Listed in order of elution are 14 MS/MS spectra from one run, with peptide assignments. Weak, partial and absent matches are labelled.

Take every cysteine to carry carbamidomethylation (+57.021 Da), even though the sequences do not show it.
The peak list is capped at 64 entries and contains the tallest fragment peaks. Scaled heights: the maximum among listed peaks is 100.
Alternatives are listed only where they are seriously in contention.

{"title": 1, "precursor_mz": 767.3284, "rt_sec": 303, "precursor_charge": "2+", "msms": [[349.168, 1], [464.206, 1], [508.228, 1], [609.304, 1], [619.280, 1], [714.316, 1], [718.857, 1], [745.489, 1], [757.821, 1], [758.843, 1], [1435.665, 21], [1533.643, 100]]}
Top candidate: RKS[Phospho]LSDSESDDSK, probability 15% or RKSLS[Phospho]DSESDDSK, probability 15% or RKSLSDS[Phospho]ESDDSK, probability 15% or RKSLSDSES[Phospho]DDSK, probability 10%
The fragments leave the site open.
Peak annotations (first sequence): 349.168 is y3, 464.206 is y4, 1533.643 is prec

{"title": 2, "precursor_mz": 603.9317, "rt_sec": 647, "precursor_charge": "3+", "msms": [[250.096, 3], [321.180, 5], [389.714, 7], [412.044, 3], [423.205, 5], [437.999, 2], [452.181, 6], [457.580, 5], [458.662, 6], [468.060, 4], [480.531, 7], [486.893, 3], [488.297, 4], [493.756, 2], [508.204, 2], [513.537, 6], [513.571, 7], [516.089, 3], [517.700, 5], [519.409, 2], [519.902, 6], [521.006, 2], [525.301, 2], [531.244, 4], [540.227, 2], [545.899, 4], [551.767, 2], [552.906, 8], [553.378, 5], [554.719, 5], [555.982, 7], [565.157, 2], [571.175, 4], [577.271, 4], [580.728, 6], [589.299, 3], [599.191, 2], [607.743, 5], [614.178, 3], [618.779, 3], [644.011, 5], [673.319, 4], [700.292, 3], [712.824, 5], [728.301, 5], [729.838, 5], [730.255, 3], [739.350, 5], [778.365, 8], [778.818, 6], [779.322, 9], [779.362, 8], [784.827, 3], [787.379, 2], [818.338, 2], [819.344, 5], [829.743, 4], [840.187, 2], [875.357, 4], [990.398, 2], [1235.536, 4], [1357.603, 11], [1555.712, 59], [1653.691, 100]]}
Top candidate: GVPTGPSHSDSGRSS[Phospho]SSK, probability 25% or GVPTGPSHSDS[Phospho]GRSSSSK, probability 25% or GVPTGPSHSDSGRS[Phospho]SSSK, probability 20% or GVPTGPSHSDSGRSSSS[Phospho]K, probability 5%
The fragments leave the site open.
Peak annotations (first sequence): 321.180 is y3, 875.357 is y8, 990.398 is y9, 607.743 is y11++, 728.301 is y14++, 778.818 is y15++, 1653.691 is y16, 1357.603 is y14-H3PO4, 729.838 is y15-H3PO4++, 1555.712 is y16-H3PO4, 778.365 is y16-H3PO4++, 818.338 is y16-H2O++, 531.244 is b12-H2O++, 577.271 is int(PTGPSH), 779.322 is y15++ iso1

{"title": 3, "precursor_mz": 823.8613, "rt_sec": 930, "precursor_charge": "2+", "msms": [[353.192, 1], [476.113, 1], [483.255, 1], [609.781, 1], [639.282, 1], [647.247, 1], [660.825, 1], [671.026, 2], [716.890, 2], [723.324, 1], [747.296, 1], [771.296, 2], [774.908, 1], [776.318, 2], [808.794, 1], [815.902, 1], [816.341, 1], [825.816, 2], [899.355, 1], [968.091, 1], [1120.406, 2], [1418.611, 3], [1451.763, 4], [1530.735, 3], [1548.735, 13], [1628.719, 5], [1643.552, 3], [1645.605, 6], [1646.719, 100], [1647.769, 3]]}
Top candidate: IDGKLDS[Phospho]PSRS[Phospho]PSK, probability 20% or IDGKLDSPS[Phospho]RS[Phospho]PSK, probability 20% or IDGKLDSPSRS[Phospho]PS[Phospho]K, probability 5%
The fragments leave the site open.
Peak annotations (first sequence): 1120.406 is y9, 1418.611 is y12, 723.324 is y6-H2O, 660.825 is y12-H3PO4++, 609.781 is b11-H3PO4++, 1646.719 is prec

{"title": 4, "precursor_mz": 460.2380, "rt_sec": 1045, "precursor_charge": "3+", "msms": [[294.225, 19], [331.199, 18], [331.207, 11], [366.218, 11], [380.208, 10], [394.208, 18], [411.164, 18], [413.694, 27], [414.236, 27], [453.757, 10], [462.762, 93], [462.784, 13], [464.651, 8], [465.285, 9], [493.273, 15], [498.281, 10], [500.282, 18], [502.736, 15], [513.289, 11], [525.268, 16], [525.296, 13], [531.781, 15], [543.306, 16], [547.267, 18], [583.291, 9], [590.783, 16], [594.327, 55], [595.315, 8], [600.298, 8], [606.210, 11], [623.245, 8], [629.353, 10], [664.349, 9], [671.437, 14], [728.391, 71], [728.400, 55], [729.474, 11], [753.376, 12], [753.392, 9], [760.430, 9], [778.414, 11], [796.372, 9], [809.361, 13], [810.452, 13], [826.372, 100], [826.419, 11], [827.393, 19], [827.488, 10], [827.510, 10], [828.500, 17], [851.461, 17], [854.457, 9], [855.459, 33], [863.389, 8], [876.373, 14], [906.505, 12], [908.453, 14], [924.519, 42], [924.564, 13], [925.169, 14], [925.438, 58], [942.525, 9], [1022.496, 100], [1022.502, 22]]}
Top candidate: VVSAPVGKETPS[Phospho]K, probability 50% or VVSAPVGKET[Phospho]PSK, probability 45%
The fragments leave the site open.
Peak annotations (first sequence): 411.164 is y3, 826.372 is y7, 413.694 is y7++, 925.438 is y8, 1022.496 is y9, 547.267 is y10++, 590.783 is y11++, 414.236 is y4-H3PO4, 623.245 is y5-H2O, 728.391 is y7-H3PO4, 924.519 is y9-H3PO4, 462.762 is y9-H3PO4++, 498.281 is y10-H3PO4++

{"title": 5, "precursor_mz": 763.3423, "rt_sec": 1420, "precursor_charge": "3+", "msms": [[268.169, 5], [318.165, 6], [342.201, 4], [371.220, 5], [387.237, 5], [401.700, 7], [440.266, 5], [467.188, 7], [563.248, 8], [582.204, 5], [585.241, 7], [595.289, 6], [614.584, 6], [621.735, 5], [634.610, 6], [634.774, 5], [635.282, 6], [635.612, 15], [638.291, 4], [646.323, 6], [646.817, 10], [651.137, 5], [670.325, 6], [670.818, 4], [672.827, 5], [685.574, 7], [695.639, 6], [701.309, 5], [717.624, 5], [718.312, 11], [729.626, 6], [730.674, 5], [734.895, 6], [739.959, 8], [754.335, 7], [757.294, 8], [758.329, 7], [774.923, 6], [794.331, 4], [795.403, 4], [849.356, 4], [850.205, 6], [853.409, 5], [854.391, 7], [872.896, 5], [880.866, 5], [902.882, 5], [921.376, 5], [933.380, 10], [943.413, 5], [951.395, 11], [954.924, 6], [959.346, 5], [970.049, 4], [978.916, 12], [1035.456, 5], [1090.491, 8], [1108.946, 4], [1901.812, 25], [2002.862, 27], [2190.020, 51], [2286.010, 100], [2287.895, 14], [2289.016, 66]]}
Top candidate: VSVTPPEESQNSDT[Phospho]PPRPDR, probability 30% or VSVTPPEESQNS[Phospho]DTPPRPDR, probability 15% or VSVTPPEES[Phospho]QNSDTPPRPDR, probability 10%
The fragments leave the site open.
Peak annotations (first sequence): 902.882 is y15++, 951.395 is y16++, 2002.862 is y17, 701.309 is y18+++, 1901.812 is b17, 268.169 is b3-H2O, 730.674 is prec-H3PO4+++

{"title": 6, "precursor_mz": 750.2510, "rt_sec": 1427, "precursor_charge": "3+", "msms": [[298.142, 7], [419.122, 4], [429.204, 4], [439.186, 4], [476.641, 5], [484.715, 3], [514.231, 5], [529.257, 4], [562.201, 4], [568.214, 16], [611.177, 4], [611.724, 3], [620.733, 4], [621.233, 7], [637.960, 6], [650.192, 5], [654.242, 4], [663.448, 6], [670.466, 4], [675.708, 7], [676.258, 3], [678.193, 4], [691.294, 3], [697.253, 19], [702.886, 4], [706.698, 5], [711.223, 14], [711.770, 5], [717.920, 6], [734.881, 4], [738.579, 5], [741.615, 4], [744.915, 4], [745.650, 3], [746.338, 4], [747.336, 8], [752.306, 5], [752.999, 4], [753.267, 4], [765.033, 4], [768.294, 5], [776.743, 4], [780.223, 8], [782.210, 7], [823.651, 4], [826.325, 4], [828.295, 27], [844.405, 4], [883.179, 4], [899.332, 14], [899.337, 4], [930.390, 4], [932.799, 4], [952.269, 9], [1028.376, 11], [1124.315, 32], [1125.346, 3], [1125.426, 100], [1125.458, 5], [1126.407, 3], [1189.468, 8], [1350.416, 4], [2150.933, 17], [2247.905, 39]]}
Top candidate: HSCS[Phospho]PMGDGDPEAMEES[Phospho]PR, probability 80% or HS[Phospho]CSPMGDGDPEAMEES[Phospho]PR, probability 15%
The fragments leave the site open.
Peak annotations (first sequence): 568.214 is y4, 697.253 is y5, 828.295 is y6, 899.332 is y7, 1028.376 is y8, 1125.426 is y9, 620.733 is y10++, 932.799 is y16++, 780.223 is b6, 419.122 is b7++, 952.269 is b8, 476.641 is b8++, 1124.315 is b10, 611.177 is b11++, 1350.416 is b12, 675.708 is b12++, 711.223 is b13++, 776.743 is b14++, 930.390 is y8-H3PO4, 514.231 is y9-H3PO4++, 611.724 is y10-H2O++, 562.201 is b11-H3PO4++, 621.233 is y10++ iso1

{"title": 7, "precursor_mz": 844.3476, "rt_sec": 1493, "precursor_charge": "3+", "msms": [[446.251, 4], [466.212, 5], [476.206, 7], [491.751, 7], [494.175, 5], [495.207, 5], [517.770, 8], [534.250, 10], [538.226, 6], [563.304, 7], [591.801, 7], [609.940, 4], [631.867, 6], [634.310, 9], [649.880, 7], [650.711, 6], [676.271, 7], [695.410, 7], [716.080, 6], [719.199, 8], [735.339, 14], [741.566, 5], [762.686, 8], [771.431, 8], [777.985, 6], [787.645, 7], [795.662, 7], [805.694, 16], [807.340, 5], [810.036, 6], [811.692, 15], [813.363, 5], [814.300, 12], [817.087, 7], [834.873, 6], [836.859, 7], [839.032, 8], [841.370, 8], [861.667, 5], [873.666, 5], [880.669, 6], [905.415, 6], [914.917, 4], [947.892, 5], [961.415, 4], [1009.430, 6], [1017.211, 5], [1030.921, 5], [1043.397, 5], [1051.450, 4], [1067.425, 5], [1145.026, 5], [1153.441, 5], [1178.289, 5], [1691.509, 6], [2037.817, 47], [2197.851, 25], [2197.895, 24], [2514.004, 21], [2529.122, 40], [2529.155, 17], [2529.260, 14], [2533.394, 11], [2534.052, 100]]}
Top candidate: FSVCGS[Phospho]SQESDSLPNSAHDRDR, probability 35% or FSVCGSS[Phospho]QESDSLPNSAHDRDR, probability 30% or FS[Phospho]VCGSSQESDSLPNSAHDRDR, probability 20%
The fragments leave the site open.
Peak annotations (first sequence): 446.251 is y3, 534.250 is y9++, 634.310 is y11++, 735.339 is y13++, 2037.817 is y18, 2197.851 is y19, 1043.397 is b19++, 811.692 is prec-H3PO4+++

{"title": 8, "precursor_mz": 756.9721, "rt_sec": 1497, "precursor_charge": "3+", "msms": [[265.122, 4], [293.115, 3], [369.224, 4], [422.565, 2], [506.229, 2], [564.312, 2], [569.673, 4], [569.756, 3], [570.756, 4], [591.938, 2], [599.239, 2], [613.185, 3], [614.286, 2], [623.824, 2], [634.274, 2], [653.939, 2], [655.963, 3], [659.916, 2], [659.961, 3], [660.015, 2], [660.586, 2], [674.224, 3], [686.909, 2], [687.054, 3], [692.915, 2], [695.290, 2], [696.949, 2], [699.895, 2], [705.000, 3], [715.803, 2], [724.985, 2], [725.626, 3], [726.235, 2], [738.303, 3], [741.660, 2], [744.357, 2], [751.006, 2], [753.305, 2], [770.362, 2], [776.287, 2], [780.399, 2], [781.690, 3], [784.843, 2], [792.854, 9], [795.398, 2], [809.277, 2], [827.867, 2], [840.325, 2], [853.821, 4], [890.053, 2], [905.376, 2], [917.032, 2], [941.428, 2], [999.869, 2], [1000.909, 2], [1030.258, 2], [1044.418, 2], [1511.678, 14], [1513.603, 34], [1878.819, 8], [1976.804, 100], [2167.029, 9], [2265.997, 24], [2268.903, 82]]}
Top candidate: YEPQS[Phospho]PGYEPRS[Phospho]PGYEPR, probability 55% or YEPQS[Phospho]PGYEPRSPGY[Phospho]EPR, probability 30%
The fragments leave the site open.
Peak annotations (first sequence): 569.756 is y9++, 634.274 is y10++, 715.803 is y11++, 792.854 is y13++, 1976.804 is y16, 293.115 is b2, 776.287 is b12++, 1878.819 is y16-H3PO4, 1044.418 is y17-H2O++, 265.122 is a2, 2268.903 is prec, 738.303 is int(PRS[Phospho]PGY)

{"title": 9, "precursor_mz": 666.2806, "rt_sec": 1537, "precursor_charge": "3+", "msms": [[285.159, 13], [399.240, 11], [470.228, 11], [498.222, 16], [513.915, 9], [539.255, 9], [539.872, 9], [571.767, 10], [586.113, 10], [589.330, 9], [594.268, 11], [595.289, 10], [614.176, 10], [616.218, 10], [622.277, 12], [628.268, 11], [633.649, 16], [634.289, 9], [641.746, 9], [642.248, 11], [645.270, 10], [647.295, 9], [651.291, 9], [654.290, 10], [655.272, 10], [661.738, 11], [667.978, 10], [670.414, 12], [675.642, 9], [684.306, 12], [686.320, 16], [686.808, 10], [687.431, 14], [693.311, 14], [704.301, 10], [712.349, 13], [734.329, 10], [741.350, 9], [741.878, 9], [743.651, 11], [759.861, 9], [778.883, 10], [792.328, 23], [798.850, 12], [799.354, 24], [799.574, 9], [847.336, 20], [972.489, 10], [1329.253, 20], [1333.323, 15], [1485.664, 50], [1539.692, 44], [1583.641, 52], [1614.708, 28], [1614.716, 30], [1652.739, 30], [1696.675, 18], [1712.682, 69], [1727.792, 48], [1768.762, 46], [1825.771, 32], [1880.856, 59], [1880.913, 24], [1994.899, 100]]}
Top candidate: GNIETT[Phospho]SEDGQVFS[Phospho]PKK, probability 50% or GNIET[Phospho]TSEDGQVFS[Phospho]PKK, probability 25% or GNIETTS[Phospho]EDGQVFS[Phospho]PKK, probability 10%
The fragments leave the site open.
Peak annotations (first sequence): 539.255 is y4, 686.320 is y5, 651.291 is y11++, 1583.641 is y13, 792.328 is y13++, 1712.682 is y14, 1825.771 is y15, 285.159 is b3, 687.431 is y6-H3PO4, 1485.664 is y13-H3PO4, 1614.708 is y14-H3PO4, 1727.792 is y15-H3PO4, 498.222 is b5-NH3

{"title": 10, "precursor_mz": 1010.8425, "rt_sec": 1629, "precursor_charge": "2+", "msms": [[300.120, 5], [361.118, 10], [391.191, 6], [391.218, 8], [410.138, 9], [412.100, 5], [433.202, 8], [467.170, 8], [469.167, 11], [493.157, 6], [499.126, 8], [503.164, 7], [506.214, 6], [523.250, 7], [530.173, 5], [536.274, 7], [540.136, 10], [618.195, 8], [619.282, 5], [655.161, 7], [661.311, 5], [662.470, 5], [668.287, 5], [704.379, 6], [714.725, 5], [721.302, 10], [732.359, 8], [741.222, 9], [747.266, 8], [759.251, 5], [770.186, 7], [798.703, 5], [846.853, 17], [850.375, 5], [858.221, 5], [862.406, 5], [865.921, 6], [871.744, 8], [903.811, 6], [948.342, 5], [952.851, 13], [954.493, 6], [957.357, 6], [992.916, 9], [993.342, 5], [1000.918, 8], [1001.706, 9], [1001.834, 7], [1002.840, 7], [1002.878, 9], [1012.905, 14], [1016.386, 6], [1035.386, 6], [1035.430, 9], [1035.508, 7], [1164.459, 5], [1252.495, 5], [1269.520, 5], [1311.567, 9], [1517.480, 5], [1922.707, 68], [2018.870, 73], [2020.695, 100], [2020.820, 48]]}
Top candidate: S[Phospho]ENEDDSEWEDVDDEK, probability 90%
PTMs: phosphorylation on S1
Chemical formula: C77H110N19O43P
Precursor mass error: -1.9 ppm
Share of listed intensity explained: 22%
Stretches of unproven order: S1-E4, W9-V12, D13-K16
Peak annotations: 506.214 is y4, 1035.430 is y8, 1164.459 is y9, 540.136 is b4, 655.161 is b5, 770.186 is b6, 759.251 is b7-H3PO4, 1001.834 is prec-H2O++, 2020.695 is prec

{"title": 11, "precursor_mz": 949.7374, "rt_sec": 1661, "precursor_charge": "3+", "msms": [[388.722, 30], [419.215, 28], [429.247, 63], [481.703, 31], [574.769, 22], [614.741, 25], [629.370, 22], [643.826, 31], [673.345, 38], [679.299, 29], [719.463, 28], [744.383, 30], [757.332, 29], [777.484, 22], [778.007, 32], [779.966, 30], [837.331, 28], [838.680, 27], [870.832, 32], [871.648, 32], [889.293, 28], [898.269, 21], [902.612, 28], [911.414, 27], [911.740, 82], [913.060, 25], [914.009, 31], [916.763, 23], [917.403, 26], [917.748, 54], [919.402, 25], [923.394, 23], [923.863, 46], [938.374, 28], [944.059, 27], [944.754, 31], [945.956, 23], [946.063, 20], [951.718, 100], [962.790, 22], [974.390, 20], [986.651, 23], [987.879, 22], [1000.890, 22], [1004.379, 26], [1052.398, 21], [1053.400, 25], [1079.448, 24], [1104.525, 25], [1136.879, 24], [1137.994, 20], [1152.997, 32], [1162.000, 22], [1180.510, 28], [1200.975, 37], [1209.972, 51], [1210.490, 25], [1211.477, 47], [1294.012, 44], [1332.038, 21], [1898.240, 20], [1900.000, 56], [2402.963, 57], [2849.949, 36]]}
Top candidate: FLADEDREPGSS[Phospho]ASSDTEEDSLPANK, probability 40% or FLADEDREPGS[Phospho]SASSDTEEDSLPANK, probability 30% or FLADEDREPGSSAS[Phospho]SDTEEDSLPANK, probability 10% or FLADEDREPGSSASS[Phospho]DTEEDSLPANK, probability 10%
The fragments leave the site open.
Peak annotations (first sequence): 429.247 is y4, 744.383 is y7, 1000.890 is y19++, 1200.975 is y22++, 987.879 is b18++, 1052.398 is b19++, 1209.972 is b22++, 1294.012 is b24++, 679.299 is b13-H3PO4++, 944.059 is prec-NH3+++

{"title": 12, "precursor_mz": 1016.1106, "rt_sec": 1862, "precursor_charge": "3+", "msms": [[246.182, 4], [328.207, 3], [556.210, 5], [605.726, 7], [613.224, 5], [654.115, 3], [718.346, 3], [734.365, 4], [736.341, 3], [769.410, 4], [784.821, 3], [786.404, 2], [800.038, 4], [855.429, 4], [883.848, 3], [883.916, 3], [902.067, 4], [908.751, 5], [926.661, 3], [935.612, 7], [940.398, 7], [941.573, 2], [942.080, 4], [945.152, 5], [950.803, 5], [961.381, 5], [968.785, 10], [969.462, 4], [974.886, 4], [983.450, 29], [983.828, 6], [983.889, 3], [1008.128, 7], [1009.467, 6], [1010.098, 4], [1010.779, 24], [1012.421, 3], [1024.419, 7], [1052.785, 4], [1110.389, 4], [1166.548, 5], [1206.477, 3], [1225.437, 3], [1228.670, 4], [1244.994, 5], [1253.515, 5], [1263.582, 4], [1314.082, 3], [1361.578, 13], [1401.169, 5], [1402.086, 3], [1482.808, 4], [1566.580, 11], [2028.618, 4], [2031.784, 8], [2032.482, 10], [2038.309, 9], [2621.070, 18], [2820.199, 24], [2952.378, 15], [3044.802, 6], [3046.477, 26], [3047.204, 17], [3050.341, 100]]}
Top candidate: NIVVDDITEQKPEPQDDGKS[Phospho]TES[Phospho]DVK, probability 50% or NIVVDDITEQKPEPQDDGKST[Phospho]ES[Phospho]DVK, probability 20% or NIVVDDITEQKPEPQDDGKS[Phospho]T[Phospho]ESDVK, probability 20%
The fragments leave the site open.
Peak annotations (first sequence): 246.182 is y2, 1225.437 is y10, 613.224 is y10++, 1024.419 is y17++, 1253.515 is y21++, 2621.070 is y22, 940.398 is y24+++, 769.410 is b7, 1244.994 is y21-NH3++, 983.450 is prec-H3PO4+++, 1010.098 is prec-H2O+++

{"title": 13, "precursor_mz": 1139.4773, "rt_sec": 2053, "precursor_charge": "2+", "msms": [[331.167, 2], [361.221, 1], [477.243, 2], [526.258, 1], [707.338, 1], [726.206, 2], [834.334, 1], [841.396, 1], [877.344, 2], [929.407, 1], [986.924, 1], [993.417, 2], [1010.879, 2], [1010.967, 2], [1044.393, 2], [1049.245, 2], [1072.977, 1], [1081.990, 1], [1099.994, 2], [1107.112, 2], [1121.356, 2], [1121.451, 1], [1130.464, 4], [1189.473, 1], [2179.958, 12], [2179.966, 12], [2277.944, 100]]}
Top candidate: S[Phospho]LSEIHSPNIQDS[Phospho]SFDSVR, probability 15% or S[Phospho]LSEIHSPNIQDSS[Phospho]FDSVR, probability 15% or SLSEIHS[Phospho]PNIQDS[Phospho]SFDSVR, probability 10% or SLSEIHS[Phospho]PNIQDSS[Phospho]FDSVR, probability 10%
The fragments leave the site open.
Peak annotations (first sequence): 361.221 is y3, 877.344 is y7, 834.334 is b7, 1130.464 is prec-H2O++, 2277.944 is prec

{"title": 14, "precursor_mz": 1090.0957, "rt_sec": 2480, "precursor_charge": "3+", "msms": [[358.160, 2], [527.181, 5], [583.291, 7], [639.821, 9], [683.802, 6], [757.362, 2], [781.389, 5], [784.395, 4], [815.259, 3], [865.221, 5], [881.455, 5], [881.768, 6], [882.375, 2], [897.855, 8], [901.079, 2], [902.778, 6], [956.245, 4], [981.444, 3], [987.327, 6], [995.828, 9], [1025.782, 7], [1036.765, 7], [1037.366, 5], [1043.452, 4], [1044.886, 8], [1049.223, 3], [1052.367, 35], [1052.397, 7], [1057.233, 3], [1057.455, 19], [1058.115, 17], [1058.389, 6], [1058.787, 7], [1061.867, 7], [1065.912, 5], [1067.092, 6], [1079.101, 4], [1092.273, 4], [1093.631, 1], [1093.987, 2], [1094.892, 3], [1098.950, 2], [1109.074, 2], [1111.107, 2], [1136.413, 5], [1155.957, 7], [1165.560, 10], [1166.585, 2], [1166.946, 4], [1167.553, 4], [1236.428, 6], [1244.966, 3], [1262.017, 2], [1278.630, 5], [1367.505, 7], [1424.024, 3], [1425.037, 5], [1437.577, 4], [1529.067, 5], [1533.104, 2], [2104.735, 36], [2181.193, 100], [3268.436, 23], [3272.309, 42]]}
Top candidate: VLSGNCNHQEGTS[Phospho]S[Phospho]DDELPSAEMIDFQK, probability 20% or VLSGNCNHQEGT[Phospho]SS[Phospho]DDELPSAEMIDFQK, probability 10% or VLS[Phospho]GNCNHQEGTSS[Phospho]DDELPSAEMIDFQK, probability 10% or VLS[Phospho]GNCNHQEGTS[Phospho]SDDELPSAEMIDFQK, probability 5%
The fragments leave the site open.
Peak annotations (first sequence): 781.389 is y6, 1165.560 is y10, 1278.630 is y11, 639.821 is y11++, 882.375 is b8, 995.828 is b17++, 1052.367 is b18++, 1424.024 is b25++, 358.160 is int(DEL)

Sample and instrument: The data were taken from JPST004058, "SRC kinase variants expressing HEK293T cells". Source species: Homo sapiens. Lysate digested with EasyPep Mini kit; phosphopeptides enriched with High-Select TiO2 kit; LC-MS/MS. Recorded for this sample: strain: HEK293T; material: cell lysate; extract: TiO2 phosphopeptide enrichment; genotype: GFP only (control). Peptides were generated by digestion with trypsin.